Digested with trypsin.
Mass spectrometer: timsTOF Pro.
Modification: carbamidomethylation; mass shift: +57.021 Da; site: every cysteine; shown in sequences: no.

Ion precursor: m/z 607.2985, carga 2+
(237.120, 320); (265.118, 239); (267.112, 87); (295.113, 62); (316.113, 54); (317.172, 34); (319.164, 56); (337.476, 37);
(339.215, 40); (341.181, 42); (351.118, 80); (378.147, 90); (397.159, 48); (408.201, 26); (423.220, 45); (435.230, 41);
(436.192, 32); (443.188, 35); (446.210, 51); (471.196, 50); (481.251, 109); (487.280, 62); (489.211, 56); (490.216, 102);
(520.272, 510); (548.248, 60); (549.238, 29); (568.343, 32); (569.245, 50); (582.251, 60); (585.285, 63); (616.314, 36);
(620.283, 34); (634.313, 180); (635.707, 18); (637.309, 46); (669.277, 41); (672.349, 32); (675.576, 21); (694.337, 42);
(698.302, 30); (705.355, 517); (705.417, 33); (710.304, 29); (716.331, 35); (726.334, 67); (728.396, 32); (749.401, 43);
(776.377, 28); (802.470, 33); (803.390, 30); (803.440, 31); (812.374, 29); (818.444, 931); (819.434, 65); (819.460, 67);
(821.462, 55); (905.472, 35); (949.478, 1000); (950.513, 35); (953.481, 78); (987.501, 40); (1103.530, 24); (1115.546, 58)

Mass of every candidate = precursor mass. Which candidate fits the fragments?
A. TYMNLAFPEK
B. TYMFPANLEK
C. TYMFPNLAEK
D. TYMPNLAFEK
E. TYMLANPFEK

The answer is TYMLANPFEK, option E. Ion types: b and y; matched: 5 for A, 3 for B, 3 for C, 4 for D and 8 for E.

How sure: very strong, 99%
Annotated peaks: 237.120 (a(2)); 265.118 (b(2)); 295.113 (int(YM)); 378.147 (b(3)-H2O); 423.220 (y(3)); 520.272 (y(4)); 616.314 (y(5)-H2O); 634.313 (y(5)); 694.337 (b(6)); 705.355 (y(6)); 818.444 (y(7)); 949.478 (y(8))